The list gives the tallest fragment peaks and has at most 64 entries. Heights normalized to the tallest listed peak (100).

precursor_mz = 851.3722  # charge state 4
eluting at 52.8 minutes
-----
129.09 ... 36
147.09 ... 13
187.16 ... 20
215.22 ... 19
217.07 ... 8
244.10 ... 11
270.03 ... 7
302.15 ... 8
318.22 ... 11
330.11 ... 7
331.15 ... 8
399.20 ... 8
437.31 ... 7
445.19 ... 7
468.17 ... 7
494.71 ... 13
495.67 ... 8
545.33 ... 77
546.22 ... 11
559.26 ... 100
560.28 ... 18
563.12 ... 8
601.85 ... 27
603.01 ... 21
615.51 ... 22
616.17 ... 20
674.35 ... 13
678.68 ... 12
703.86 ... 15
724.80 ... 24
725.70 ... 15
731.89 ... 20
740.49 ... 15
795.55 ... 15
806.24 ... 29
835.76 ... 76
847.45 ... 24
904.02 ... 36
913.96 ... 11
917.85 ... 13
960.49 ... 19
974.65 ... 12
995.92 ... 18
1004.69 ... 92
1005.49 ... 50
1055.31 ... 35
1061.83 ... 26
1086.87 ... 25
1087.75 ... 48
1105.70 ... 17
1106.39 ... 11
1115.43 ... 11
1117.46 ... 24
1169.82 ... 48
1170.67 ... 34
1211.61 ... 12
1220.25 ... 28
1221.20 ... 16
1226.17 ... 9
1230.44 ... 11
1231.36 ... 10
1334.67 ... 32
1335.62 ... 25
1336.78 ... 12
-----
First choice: SGNADVYENEIPGGQYTNLHFQAHSM(ox)GLGNK with a calcium ion in place of two protons (+37.947 Da) (unlocalised)
Confidence: low
Fragment annotation: 129.09 -> y1-18 | 147.09 -> y1 | 244.10 -> y2-17 | 302.15 -> a4 | 318.22 -> y3 | 330.11 -> b4 | 445.19 -> b5 | 559.26 -> b10^2 | 835.76 -> y15^2 | 974.65 -> b18^2 | 1086.87 -> y20^2 or y29^3 | 1117.46 -> b10 | 1230.44 -> b11 | 1231.36 -> b11 iso1

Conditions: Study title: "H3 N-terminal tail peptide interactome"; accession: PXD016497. Origin (species): Xenopus laevis. The sample was digested using trypsin. Fragmentation was carried out by HCD, with Orbitrap Fusion as the instrument. Fragments were measured at unit resolution, so match them within 0.5 m/z.